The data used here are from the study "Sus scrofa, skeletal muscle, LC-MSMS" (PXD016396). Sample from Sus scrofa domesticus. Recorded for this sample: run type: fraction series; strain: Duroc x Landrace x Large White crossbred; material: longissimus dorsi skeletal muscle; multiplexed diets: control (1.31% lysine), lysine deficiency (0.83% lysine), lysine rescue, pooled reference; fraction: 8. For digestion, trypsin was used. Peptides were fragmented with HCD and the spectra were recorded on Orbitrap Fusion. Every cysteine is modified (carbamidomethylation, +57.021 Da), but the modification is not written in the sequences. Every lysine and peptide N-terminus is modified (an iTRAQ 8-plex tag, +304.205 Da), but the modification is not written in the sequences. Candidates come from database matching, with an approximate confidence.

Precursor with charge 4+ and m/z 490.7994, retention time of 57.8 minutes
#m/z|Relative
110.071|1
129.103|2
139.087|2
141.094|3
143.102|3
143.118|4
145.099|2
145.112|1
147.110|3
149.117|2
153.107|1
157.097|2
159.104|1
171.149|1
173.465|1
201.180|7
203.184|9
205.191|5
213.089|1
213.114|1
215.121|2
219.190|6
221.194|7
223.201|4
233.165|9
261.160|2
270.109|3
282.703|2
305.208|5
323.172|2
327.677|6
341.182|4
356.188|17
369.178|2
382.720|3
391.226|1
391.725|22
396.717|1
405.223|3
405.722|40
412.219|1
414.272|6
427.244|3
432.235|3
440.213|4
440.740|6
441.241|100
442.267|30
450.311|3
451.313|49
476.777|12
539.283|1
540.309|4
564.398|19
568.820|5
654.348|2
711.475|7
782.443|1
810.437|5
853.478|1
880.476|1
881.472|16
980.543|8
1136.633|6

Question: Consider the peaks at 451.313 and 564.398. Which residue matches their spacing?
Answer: Taking the difference yields 113.085, in agreement with leucine or isoleucine (L/I), residue mass 113.084.

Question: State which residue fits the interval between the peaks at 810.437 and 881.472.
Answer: The spacing of 71.035 matches alanine (A), whose residue mass is 71.037.

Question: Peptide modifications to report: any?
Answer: No modifications to list.

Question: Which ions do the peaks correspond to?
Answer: 110.071 is H immonium, 129.103 is int(GV-CO), 157.097 is int(GV), 261.160 is b2-H2O²⁺, 270.109 is int(PDG), 282.703 is y2²⁺, 327.677 is b3²⁺, 356.188 is b4²⁺, 396.717 is b5-H2O²⁺, 405.722 is b5²⁺, 414.272 is a1, 432.235 is b6-H2O²⁺, 440.213 is int(PDGVA), 441.241 is b6²⁺, 442.267 is b1, 451.313 is y1, 539.283 is int(PDGVAV), 540.309 is b8²⁺, 564.398 is y2, 568.820 is b9²⁺, 654.348 is b3, 711.475 is y3, 782.443 is a5, 810.437 is b5, 853.478 is a6, 881.472 is b6, 980.543 is b7, 1136.633 is b9

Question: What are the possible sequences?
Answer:
1. HPDGVAVVGIFLK (99%)

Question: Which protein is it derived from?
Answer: Carbonic anhydrase 3 (CA3, Q5S1S4), residues 136 to 148 (other genes whose proteins hold it: 10).

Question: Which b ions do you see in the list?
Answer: b1, b3, b4, b5, b6, b7, b8 and b9.